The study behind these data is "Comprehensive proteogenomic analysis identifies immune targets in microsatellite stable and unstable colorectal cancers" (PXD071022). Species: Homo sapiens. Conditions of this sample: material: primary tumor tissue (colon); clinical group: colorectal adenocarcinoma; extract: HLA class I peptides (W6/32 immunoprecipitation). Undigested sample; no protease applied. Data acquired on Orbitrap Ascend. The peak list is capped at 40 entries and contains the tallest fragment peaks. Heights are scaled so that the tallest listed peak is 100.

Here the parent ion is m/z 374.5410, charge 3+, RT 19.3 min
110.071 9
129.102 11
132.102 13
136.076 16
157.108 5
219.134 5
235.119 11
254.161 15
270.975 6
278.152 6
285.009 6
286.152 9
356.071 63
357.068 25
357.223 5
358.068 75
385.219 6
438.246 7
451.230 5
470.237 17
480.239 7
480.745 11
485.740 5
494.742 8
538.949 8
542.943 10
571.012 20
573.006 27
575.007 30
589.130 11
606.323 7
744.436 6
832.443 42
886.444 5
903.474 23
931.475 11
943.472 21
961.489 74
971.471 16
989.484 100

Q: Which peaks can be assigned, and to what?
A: 132.102 -> y1; 219.134 -> y2; 254.161 -> b2; 470.237 -> b4; 832.443 -> b7; 903.474 -> b8; 110.071 -> immonium H

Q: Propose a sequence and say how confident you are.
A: RPTDKPHASL - 99%

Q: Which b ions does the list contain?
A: b2, b4, b7 and b8.